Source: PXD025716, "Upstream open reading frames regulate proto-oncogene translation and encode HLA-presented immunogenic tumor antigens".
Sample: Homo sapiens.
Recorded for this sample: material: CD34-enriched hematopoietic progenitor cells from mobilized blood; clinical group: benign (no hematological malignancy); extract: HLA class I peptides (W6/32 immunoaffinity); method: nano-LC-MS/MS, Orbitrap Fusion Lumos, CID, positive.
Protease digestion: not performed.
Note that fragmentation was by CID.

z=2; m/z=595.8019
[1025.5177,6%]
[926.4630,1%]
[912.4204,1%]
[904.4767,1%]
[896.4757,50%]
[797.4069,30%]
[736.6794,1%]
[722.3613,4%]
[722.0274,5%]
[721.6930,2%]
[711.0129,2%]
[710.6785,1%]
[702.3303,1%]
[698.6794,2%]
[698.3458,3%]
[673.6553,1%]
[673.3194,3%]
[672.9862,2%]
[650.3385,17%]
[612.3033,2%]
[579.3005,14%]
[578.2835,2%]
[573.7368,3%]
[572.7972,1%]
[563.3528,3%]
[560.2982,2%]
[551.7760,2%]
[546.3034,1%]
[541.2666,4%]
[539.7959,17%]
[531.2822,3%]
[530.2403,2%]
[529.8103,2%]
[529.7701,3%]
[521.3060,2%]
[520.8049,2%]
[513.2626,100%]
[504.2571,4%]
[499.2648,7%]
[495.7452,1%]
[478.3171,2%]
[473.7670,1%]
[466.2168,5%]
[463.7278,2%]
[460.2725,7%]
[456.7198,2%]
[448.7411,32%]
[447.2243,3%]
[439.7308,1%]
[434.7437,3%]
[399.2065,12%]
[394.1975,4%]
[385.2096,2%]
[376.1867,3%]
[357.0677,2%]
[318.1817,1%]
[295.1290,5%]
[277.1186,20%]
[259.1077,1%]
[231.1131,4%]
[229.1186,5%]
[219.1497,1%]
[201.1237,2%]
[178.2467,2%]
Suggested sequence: GRHDIAFVEF - 99%
Matched intensity: 74%
Bonds covered: 6 of 9
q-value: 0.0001
Residues the ladder does not order: G1-D4
Fragment matches: internal-DI-CO 201.1237 | internal-DI 229.1186 | y2-H2O 277.1186 | y2 295.1290 | internal-AFV 318.1817 | y3-H2O 376.1867 | y3 394.1975 | b7++ 399.2065 | internal-DIAF 447.2243 | b8++ 448.7411 | b4 466.2168 | b9-H2O++ 504.2571 | b9++ 513.2626 | y4 541.2666 | b5 579.3005 | y5 612.3033 | b6 650.3385 | b7 797.4069 | b8 896.4757 | b9 1025.5177